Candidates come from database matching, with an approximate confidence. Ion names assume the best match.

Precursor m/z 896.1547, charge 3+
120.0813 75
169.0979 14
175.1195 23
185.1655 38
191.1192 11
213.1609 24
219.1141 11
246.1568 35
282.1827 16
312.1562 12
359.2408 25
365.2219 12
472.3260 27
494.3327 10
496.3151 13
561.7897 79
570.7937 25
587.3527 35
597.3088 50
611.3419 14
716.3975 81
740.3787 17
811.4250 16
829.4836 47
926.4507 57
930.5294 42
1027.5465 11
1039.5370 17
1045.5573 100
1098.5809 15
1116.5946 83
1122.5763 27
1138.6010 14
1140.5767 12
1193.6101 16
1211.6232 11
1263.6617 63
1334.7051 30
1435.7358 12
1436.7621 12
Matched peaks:
175.1195	y_1
246.1568	y_2
359.2408	y_3
472.3260	y_4
587.3527	y_5
716.3975	y_6
829.4836	y_7
930.5294	y_8
1045.5573	y_9
1116.5946	y_10
1263.6617	y_11
1334.7051	y_12
1435.7358	y_13
213.1609	b_2
494.3327	b_5
1138.6010	b_11
1027.5465	y_9-H2O
1098.5809	y_10-H2O
185.1655	a_2
169.0979	internal-PA
191.1192	internal-AF-CO
219.1141	internal-AF
282.1827	internal-PAL
496.3151	internal-PALTI
611.3419	internal-PALTID
120.0813	imm. F
First choice: LVPALTIDEADLTAFADTLEDILAR
How sure: 99%
Modified residues: none
Elemental formula: C120H196N28O41
Organism: Nitratidesulfovibrio vulgaris
Precursor neutral mass: 2685.442 Da
Order taken from the database: L1-V2, P3-L5, T6-D11

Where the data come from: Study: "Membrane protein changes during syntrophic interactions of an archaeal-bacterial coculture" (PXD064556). Species listed for the study: Nitratidesulfovibrio vulgaris str. Hildenborough and Methanococcus maripaludis S2. Experimental condition: material: whole cells; medium: CCMA medium, anaerobic, 37 °C; time: stationary phase. The peptides come from proteins digested with trypsin. Peptides were fragmented with HCD and the spectra were recorded on Orbitrap Exploris 480.